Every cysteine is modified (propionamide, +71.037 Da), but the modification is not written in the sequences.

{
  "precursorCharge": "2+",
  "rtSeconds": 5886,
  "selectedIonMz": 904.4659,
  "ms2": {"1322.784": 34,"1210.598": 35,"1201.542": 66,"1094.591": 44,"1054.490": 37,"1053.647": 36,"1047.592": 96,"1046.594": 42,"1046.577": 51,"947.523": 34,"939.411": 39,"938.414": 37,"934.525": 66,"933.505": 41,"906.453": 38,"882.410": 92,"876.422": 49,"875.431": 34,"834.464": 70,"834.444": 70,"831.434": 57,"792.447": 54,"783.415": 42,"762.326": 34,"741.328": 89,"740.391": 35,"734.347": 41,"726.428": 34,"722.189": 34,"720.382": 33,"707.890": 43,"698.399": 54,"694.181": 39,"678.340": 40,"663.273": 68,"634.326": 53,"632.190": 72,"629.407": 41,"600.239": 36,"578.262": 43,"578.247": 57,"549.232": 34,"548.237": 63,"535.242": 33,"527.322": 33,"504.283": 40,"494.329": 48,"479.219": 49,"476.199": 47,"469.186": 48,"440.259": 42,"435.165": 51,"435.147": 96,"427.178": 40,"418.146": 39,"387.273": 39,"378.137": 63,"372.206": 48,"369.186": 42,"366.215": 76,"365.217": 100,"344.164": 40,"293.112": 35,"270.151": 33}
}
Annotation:
a(2): 293.112
y(3): 365.217
b(4): 435.147
b(5): 548.237
b(6): 663.273
b(7): 762.326
y(8): 834.444
b(8): 875.431
y(9): 933.505
y(10): 1046.594
Leading candidate: [+27.9949]-EYGGLDVLVNNAGIAFK
Reliability: 40%
Also possible: none in contention

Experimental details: Sample source (organism): Homo sapiens. Sample conditions: material: cerebral cortex; clinical group: chronic traumatic encephalopathy; extract: sarkosyl-insoluble fraction. The digesting enzyme was trypsin. Instrument of acquisition: timsTOF Pro.